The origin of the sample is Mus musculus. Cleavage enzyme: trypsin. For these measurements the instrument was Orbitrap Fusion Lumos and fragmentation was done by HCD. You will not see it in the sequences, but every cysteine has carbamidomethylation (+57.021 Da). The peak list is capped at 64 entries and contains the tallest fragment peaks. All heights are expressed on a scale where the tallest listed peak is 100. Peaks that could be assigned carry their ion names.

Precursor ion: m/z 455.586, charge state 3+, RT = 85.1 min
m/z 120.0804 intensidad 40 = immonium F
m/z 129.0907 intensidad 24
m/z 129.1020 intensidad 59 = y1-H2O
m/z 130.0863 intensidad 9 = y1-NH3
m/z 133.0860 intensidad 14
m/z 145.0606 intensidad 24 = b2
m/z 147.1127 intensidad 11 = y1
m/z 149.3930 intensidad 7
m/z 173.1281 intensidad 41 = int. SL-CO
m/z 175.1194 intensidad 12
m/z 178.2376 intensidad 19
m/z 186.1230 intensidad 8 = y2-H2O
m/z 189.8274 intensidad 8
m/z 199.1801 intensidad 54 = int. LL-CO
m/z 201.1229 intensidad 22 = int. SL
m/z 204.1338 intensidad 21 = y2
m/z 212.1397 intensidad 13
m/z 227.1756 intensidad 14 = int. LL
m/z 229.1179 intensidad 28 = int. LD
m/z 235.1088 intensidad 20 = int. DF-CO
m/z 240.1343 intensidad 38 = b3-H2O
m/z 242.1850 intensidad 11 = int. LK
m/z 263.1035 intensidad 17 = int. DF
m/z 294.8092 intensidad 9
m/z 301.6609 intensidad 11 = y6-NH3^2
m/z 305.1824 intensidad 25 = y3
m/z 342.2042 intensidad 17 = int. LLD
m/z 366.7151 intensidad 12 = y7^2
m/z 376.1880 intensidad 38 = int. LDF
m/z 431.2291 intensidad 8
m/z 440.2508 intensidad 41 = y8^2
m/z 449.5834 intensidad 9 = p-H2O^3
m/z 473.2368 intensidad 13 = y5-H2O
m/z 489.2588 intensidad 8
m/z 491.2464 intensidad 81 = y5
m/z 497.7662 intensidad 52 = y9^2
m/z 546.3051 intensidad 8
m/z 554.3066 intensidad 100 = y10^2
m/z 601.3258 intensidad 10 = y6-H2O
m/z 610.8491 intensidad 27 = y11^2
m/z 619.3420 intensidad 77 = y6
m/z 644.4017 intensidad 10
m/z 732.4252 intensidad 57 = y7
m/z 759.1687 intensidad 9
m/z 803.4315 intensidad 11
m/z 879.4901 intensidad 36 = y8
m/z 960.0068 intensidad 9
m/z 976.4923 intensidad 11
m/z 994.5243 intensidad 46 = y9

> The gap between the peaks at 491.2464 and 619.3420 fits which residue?
Spacing 128.0956 -> lysine (K), residue mass 128.0950.

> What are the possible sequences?
GSLLDFLKGETGK (confidence 99%)